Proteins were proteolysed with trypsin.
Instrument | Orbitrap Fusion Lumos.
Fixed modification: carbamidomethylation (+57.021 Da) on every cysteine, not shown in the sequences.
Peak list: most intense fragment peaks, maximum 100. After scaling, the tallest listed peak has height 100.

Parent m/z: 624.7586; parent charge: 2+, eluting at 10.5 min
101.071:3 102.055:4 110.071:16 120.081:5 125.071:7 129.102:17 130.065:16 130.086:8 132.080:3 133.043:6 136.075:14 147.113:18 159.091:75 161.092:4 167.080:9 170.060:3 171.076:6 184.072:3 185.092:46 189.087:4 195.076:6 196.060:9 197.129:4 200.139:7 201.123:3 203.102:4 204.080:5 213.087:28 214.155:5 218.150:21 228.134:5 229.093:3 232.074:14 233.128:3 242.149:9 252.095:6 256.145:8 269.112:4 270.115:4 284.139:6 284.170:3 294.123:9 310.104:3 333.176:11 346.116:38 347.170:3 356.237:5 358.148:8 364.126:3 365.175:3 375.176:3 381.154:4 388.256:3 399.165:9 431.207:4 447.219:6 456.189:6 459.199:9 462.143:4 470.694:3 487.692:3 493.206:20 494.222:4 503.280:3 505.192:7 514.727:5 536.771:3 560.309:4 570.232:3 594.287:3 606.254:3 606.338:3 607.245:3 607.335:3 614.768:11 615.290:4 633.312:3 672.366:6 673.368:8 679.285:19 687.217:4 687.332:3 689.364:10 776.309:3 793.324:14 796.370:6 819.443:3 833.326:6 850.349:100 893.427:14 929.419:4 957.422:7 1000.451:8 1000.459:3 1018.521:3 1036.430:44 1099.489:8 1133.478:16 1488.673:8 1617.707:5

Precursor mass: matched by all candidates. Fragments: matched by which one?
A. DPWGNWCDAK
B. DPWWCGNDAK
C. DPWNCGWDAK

A fits best. Matched fragment ions of the b and y series: 13 for A, 9 for B and 8 for C.

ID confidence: secure, 99%
Annotated peaks: {"147.113": "y1", "218.150": "y2", "333.176": "y3", "493.206": "y4", "679.285": "y5", "793.324": "y6", "850.349": "y7", "1036.430": "y8", "1133.478": "y9", "213.087": "b2", "399.165": "b3", "456.189": "b4", "570.232": "b5", "129.102": "y1-H2O", "130.086": "y1-NH3", "200.139": "y2-H2O", "201.123": "y2-NH3", "833.326": "y7-NH3", "195.076": "b2-H2O", "381.154": "b3-H2O", "185.092": "a2", "256.145": "int PW-CO", "284.139": "int PW", "358.148": "int WGN", "462.143": "int WCD", "133.043": "immonium C(cam)", "159.091": "immonium W"}